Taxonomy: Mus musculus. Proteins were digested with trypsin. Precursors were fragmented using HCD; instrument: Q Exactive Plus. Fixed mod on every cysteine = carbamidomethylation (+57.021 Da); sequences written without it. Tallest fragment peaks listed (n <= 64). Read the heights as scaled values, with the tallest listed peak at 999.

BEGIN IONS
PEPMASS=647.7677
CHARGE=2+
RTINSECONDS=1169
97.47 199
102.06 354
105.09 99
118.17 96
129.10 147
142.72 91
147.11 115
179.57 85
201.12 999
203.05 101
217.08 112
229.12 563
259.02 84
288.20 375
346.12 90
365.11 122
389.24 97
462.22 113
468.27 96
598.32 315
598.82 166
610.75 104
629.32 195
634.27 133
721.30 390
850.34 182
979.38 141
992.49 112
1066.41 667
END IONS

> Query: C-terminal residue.
K, lysine.

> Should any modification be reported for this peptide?
No modification to report.

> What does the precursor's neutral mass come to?
Subtract 1.00728 from the m/z and multiply the result by 2: 1293.521 Da.

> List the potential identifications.
VESEESGDEEGK
Conf.: 99%
Other contenders: n/a

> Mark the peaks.
201.12 (a2), 1066.41 (y10), 229.12 (b2), 721.30 (y7), 102.06 (Imm-E), 850.34 (y8), 129.10 (y1-18), 979.38 (y9), 634.27 (y6), 147.11 (y1), 462.22 (y4), 217.08 (internal ES)

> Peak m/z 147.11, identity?
Ion y1 is the peak at m/z 147.11: the last residue (K), charge 1+.

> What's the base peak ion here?
That's a2 at m/z 201.12, in other words the first 2 residues (VE), charge 1+, minus CO.

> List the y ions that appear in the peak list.
y1, y4, y6, y7, y8, y9 and y10.